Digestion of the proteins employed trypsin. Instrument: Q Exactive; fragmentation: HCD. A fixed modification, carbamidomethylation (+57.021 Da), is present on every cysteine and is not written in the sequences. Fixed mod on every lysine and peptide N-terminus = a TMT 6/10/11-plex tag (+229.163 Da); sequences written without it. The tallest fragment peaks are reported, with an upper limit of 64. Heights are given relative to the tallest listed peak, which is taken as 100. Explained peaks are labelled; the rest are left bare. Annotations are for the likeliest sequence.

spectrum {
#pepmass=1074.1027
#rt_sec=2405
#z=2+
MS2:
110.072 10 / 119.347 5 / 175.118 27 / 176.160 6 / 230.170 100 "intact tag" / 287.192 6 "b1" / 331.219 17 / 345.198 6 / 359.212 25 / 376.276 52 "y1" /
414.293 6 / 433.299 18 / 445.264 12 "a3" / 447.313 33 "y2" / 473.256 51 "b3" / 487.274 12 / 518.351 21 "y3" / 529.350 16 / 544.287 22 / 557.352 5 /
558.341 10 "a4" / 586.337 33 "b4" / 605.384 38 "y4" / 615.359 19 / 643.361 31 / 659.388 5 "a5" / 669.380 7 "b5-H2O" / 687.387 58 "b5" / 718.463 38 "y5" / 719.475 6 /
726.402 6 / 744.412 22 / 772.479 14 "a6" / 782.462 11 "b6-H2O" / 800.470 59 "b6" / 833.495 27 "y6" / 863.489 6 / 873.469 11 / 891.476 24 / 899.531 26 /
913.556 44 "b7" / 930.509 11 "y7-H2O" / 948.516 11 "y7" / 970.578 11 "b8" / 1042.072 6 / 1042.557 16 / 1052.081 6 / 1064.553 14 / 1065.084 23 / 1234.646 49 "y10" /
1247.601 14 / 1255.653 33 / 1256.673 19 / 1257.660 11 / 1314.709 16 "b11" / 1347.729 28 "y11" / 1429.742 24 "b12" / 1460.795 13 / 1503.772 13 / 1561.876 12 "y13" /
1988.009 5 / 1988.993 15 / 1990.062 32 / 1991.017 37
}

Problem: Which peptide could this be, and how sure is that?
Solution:
  GGELTLLGTQDDISAAK (firm, 99%)